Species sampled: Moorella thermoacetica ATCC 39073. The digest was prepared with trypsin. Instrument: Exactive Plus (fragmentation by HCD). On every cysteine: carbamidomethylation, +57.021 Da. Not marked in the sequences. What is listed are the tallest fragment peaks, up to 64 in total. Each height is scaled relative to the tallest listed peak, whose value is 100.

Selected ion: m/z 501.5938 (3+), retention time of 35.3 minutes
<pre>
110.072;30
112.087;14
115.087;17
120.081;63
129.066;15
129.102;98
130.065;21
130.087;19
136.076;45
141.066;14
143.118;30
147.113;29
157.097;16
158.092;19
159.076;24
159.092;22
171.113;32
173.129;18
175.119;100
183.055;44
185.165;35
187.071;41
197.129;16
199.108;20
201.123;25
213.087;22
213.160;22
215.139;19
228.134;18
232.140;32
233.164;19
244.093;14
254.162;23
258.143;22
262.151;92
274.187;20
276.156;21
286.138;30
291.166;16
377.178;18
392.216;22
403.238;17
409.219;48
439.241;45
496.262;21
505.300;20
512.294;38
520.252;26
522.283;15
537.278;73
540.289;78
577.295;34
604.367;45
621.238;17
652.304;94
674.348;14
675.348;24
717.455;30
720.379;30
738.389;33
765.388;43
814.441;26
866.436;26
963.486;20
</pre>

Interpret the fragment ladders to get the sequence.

Precursor m/z 501.5938 at 3+ works out to 1501.760 Da neutral mass.

y series, reading in from the C-terminus, initial value water plus a proton (19.018):
y1 175.119: +156.101 = R
y2 262.151: +87.032 = S
y3 409.219: +147.068 = F
y4 537.278: +128.059 = Q
y5 652.304: +115.026 = D
y6 765.388: +113.084 = L/I
y7 866.436: +101.048 = T
y8 963.486: +97.050 = P
Mass difference, last y ion to MH+: 539.28 = a gap of unknown composition

Take a proton (1.007) as the start and read the b series from the N-terminus:
b2 254.162: +253.155 = a gap consistent with P + R
b4 439.241: +185.079 = a gap consistent with A + N, or G + Q
b5 540.289: +101.048 = T
b7 738.389: +198.100 = a gap consistent with P + T

Putting the steps together: <gap 253.155><gap 185.079>TPTLDQFSR. This is not a full sequence. Leu and Ile weigh the same, so both are written L.

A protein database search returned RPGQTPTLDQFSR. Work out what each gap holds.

253.155: RP, 253.154 by calculation
185.079: GQ, 185.080 by calculation
Its calculated mass is 1501.764 Da, and the precursor gives 1501.760.

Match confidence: very strong
Peak assignments:
R-NH3 immonium 112.09
F immonium 120.08
y(1)-NH3+ 158.09
int(TP-CO) 171.11
y(1)+ 175.12
int(TL-H2O) 197.13
int(TP) 199.11
int(TL) 215.14
int(DQ) 244.09
b(2)+ 254.16
y(2)+ 262.15
y(3)+ 409.22
b(4)+ 439.24
a(5)+ 512.29
y(4)-NH3+ 520.25
b(5)-H2O+ 522.28
y(4)+ 537.28
b(5)+ 540.29
y(5)+ 652.30
b(7)-H2O+ 720.38
b(7)+ 738.39
y(6)+ 765.39
y(7)+ 866.44
y(8)+ 963.49